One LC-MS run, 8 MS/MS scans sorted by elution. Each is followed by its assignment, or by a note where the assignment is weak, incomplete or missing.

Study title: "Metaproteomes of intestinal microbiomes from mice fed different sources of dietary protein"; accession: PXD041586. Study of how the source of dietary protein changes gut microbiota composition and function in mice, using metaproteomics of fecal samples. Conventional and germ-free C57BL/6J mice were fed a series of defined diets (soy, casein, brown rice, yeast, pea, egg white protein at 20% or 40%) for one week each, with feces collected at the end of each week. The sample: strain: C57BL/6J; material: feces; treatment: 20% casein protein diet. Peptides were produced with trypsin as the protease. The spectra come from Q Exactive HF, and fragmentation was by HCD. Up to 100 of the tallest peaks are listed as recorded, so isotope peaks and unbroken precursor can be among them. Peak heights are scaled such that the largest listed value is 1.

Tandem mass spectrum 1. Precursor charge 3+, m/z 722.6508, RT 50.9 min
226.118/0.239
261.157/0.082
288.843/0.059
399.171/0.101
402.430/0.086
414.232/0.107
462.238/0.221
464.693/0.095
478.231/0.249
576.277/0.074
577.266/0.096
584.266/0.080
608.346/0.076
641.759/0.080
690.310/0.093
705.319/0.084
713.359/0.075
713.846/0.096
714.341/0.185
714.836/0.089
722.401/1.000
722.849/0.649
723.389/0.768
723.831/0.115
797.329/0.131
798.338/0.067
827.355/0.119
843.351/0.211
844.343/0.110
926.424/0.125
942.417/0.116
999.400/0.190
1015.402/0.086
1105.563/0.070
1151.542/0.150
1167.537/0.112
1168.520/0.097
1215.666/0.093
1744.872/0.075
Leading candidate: HNGM[+15.9949]VNQM[+15.9949]APQVSYDPSMK, about even, 50%; alternatively HNGM[+15.9949]VNQMAPQVSYDPSM[+15.9949]K, about even, 40%
Labelled peaks (best match): 478.231 internal QVSY | 462.238 y4 | 1151.542 y10 | 797.329 b7 | 926.424 y8 | 827.355 y7 | 844.343 b15-NH3++ | 399.171 b7++ | 577.266 y5 | 690.310 internal PQVSYD | 1015.402 b9 | 576.277 y10++ | 798.338 b7 iso1

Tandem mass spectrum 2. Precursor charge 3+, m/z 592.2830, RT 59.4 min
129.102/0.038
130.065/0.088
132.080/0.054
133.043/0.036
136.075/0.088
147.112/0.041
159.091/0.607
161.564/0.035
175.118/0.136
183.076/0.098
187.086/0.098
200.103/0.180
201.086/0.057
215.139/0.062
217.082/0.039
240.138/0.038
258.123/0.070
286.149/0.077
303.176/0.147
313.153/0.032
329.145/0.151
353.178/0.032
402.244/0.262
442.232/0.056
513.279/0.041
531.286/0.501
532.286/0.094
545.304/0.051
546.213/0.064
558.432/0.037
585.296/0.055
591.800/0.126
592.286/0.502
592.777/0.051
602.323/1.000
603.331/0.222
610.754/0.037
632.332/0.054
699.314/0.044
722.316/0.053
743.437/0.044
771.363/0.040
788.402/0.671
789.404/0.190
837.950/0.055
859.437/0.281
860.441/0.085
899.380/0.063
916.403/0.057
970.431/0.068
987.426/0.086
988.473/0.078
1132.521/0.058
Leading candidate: AQEINSGSEAWAEVQR, almost certain, 99%
Labelled peaks: 602.323 y5 | 788.402 y6 | 159.091 Imm-W | 531.286 y4 | 859.437 y7 | 402.244 y3 | 603.331 y5 iso1 | 789.404 y6 iso1 | 200.103 b2 | 329.145 b3 | 303.176 y2 | 175.118 y1 | 183.076 b2-NH3 | 532.286 y4 iso1 | 987.426 b10 | 860.441 y7 iso1 | 988.473 y8 | 286.149 y2-NH3 | 258.123 internal AW | 899.380 b9-NH3 | 1132.521 y10 | 916.403 b9 | 201.086 internal EA | 442.232 b4 | 585.296 y5-NH3 | 513.279 y4-H2O | 217.082 internal SE

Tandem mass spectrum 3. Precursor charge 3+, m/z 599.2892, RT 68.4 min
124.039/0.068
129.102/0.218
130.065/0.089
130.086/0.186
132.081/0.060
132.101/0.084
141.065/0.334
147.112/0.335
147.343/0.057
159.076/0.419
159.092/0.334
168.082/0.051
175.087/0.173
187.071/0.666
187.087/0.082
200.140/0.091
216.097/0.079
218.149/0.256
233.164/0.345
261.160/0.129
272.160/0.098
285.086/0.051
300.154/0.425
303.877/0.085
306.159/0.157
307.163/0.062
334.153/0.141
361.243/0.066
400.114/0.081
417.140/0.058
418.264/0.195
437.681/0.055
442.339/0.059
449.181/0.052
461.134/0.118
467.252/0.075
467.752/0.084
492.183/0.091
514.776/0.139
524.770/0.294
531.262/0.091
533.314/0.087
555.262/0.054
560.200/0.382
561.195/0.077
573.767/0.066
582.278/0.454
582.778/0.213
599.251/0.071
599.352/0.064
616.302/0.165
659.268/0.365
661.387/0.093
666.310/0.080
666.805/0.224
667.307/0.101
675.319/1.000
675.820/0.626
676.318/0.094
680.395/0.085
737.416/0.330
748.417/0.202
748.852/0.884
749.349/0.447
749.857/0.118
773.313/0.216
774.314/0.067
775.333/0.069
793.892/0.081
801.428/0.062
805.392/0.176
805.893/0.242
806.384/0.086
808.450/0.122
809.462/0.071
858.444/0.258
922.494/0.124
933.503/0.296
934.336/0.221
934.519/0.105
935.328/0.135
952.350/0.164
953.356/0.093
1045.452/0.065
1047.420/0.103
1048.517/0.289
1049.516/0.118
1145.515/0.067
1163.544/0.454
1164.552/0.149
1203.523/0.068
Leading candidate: GELFWDDGQSKDTVAK, almost certain, 99%
Labelled peaks: 675.319 y12++ | 748.852 y13++ | 187.071 b2 | 675.820 y12++ iso1 | 582.278 y11++ | 1163.544 y11 | 749.349 y13++ iso1 | 300.154 b3 | 159.076 a2 | 233.164 internal LF-CO | 147.112 y1 | 159.092 Imm-W | 933.503 y9 | 524.770 y10++ | 1048.517 y10 | 218.149 y2 | 805.893 y14++ iso1 | 666.805 y12-NH3++ | 129.102 y1-H2O | 582.778 y11++ iso1 | 748.417 y7 | 418.264 y4 | 130.086 y1-NH3 | 805.392 y14++ | 306.159 internal FW-CO | 1164.552 y11 iso1 | 334.153 internal FW | 261.160 internal LF | 749.857 y13++ iso2 | 1049.516 y10 iso1 | 667.307 y12-NH3++ iso1 | 272.160 a3 | 676.318 y12++ iso2 | 661.387 y6 | 200.140 y2-H2O | 467.752 y9++ iso1 | 666.310 y12-H2O++ | 216.097 internal QS | 467.252 y9++ | 573.767 y11-NH3++ | 307.163 internal FW-CO iso1 | 417.140 internal WDD | 449.181 internal FWD

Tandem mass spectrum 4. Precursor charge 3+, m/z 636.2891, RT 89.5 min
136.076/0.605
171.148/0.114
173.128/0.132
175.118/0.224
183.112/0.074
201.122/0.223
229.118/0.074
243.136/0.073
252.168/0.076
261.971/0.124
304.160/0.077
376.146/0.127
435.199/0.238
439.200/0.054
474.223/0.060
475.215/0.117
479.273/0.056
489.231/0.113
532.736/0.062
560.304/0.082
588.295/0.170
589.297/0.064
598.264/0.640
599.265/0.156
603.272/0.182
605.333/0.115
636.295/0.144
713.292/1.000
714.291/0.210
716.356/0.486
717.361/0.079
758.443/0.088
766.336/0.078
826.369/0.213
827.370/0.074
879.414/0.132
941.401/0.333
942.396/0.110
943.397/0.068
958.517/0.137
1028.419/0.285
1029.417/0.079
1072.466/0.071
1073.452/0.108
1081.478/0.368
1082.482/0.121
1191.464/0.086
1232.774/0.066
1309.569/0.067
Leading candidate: IPYDVQYSDIDYMER, almost certain, 99%
Labelled peaks: 713.292 y5 | 598.264 y4 | 136.076 Imm-Y | 716.356 b6 | 1081.478 b9 | 941.401 y7 | 1028.419 y8 | 435.199 y3 | 175.118 y1 | 201.122 internal DI-CO | 826.369 y6 | 714.291 y5 iso1 | 603.272 internal PYDVQ | 588.295 b5 | 599.265 y4 iso1 | 879.414 b7 | 376.146 internal PYD | 1082.482 b9 iso1 | 475.215 internal PYDV | 489.231 b4 | 942.396 y7 iso1 | 560.304 a5 | 717.361 b6 iso1 | 1029.417 y8 iso1 | 766.336 internal PYDVQY | 304.160 y2 | 229.118 internal DI | 827.370 y6 iso1 | 943.397 y7 iso2 | 1309.569 b11 | 589.297 b5 iso1

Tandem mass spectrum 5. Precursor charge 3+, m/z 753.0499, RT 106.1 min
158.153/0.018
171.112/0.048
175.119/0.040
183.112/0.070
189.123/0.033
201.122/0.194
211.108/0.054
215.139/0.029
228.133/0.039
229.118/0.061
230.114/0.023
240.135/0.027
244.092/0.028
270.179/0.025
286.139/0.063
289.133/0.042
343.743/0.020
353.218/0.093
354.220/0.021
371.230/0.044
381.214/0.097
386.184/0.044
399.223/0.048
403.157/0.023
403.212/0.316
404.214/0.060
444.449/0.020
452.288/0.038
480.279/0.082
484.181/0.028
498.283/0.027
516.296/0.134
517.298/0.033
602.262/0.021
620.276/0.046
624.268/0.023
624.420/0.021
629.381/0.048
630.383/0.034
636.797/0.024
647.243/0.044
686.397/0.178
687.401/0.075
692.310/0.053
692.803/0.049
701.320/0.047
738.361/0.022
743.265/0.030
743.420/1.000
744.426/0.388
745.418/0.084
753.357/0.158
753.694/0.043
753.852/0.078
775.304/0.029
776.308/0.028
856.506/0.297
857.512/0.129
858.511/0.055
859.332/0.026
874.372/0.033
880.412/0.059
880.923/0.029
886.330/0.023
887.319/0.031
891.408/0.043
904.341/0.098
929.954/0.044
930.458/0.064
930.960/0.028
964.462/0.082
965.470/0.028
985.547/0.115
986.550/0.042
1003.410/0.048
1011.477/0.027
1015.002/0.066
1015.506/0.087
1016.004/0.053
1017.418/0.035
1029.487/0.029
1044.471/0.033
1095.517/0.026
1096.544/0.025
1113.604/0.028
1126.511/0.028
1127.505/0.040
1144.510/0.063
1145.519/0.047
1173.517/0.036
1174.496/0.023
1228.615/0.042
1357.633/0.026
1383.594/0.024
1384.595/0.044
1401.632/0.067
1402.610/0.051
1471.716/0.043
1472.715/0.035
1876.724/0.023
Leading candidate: EVGLVC[+57.0215]KNEDQEIGGIIPMR, almost certain, 99%
Labelled peaks: 743.420 y7 | 744.426 y7 iso1 | 403.212 y3 | 856.506 y8 | 201.122 a2 | 686.397 y6 | 516.296 y4 | 857.512 y8 iso1 | 985.547 y9 | 381.214 b4-H2O | 1015.506 y18++ iso1 | 480.279 b5-H2O | 687.401 y6 iso1 | 1401.632 b12 | 1015.002 y18++ | 930.458 y16++ iso1 | 286.139 b3 | 1144.510 b10 | 229.118 b2 | 404.214 y3 iso1 | 880.412 y15++ | 858.511 y8 iso2 | 211.108 b2-H2O | 692.310 b12-H2O++ | 1016.004 y18++ iso2 | 692.803 b12-NH3++ | 399.223 b4 | 171.112 internal GL | 629.381 y5 | 1145.519 b10 iso1 | 701.320 b12++ | 1384.595 b12-NH3 | 929.954 y16++ | 386.184 y3-NH3 | 371.230 a4 | 1471.716 y13 | 1228.615 y11 | 986.550 y9 iso1 | 289.133 y2-NH3 | 1127.505 b10-NH3 | 175.119 y1 | 228.133 internal IGG | 1472.715 y13 iso1 | 630.383 y5 iso1 | 517.298 y4 iso1 | 1029.487 b9 | 1126.511 b10-H2O | 244.092 internal NE | 930.960 y16++ iso2 | 1113.604 y10 | 498.283 b5 | 1011.477 b9-H2O | 270.179 internal VGL | 1383.594 b12-H2O | 636.797 b11++

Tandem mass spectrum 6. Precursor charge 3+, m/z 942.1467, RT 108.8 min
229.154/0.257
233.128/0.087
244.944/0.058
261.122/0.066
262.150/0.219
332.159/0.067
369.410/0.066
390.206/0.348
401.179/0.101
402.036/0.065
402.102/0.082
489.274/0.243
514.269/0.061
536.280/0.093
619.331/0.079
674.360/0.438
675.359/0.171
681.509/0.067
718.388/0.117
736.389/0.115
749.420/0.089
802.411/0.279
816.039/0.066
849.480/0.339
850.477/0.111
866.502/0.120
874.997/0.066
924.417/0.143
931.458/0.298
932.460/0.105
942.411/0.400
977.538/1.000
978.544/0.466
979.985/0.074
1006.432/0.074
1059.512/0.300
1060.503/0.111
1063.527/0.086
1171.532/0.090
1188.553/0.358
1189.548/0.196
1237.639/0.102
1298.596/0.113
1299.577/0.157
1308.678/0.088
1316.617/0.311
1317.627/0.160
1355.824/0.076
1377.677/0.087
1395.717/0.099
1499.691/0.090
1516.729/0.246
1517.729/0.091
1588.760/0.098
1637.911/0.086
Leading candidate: VEHGLSLLQPYASLQEQEQGQVQSR, almost certain, 99%
Labelled peaks: 977.538 b9 | 978.544 b9 iso1 | 674.360 y6 | 1188.553 y10 | 390.206 y3 | 849.480 b8 | 1316.617 y11 | 1059.512 y9 | 931.458 y8 | 802.411 y7 | 1516.729 y13 | 489.274 y4 | 262.150 y2 | 1189.548 y10 iso1 | 675.359 y6 iso1 | 1317.627 y11 iso1 | 1299.577 y11-NH3 | 718.388 b7-H2O | 736.389 b7 | 1298.596 y11-H2O | 850.477 b8 iso1 | 932.460 y8 iso1 | 1237.639 b11 | 1395.717 b13 | 536.280 b5 | 1517.729 y13 iso1 | 1499.691 y13-NH3 | 1171.532 y10-NH3 | 1308.678 b12 | 233.128 internal PY-CO | 619.331 b11++ | 332.159 internal PYA | 261.122 internal PY

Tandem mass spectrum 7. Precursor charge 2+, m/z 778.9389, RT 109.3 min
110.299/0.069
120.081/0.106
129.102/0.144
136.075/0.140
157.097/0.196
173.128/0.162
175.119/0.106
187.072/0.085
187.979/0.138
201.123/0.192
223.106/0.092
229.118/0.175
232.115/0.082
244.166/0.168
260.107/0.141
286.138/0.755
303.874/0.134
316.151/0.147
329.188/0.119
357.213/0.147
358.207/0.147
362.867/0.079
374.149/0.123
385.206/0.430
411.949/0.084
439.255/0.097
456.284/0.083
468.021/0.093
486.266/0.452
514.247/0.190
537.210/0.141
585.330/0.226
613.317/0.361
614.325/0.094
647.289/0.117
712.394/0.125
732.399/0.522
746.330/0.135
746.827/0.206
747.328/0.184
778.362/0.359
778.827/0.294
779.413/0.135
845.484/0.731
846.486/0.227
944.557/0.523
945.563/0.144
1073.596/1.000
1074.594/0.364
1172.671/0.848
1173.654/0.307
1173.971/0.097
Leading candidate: VGEVVEVIFVGANPK, almost certain, 99%
Labelled peaks: 1073.596 y10 | 1172.671 y11 | 286.138 b3 | 845.484 y8 | 944.557 y9 | 732.399 y7 | 486.266 y5 | 385.206 b4 | 1074.594 y10 iso1 | 613.317 b6 | 846.486 y8 iso1 | 585.330 y6 | 157.097 b2 | 201.123 internal EV-CO | 229.118 internal EV | 244.166 y2 | 357.213 a4 | 358.207 y3 | 945.563 y9 iso1 | 129.102 a2 | 712.394 b7 | 120.081 Imm-F | 614.325 b6 iso1 | 187.072 internal GE

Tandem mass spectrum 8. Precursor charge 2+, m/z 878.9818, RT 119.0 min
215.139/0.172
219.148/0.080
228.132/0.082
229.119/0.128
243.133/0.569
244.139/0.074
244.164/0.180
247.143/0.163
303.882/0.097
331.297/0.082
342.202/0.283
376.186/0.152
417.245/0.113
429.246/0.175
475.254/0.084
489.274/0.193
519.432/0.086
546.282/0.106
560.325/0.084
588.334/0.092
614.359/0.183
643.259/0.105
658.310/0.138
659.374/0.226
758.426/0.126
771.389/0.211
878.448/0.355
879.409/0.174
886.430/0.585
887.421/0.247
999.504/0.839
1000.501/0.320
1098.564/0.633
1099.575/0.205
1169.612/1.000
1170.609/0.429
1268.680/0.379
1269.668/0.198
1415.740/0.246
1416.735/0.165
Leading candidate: LEVFVAVLDINDNAPK, almost certain, 99%
Labelled peaks: 1169.612 y11 | 999.504 y9 | 1098.564 y10 | 886.430 y8 | 243.133 b2 | 1170.609 y11 iso1 | 1268.680 y12 | 1000.501 y9 iso1 | 342.202 b3 | 1415.740 y13 | 659.374 b6 | 771.389 y7 | 1099.575 y10 iso1 | 489.274 b4 | 244.164 y2 | 429.246 y4 | 215.139 a2 | 1416.735 y13 iso1 | 247.143 internal VF | 376.186 internal EVF | 658.310 y6 | 229.119 internal EV | 417.245 internal VFVA | 588.334 b5 | 475.254 internal EVFV | 228.132 internal IN | 219.148 internal VF-CO | 244.139 b2 iso1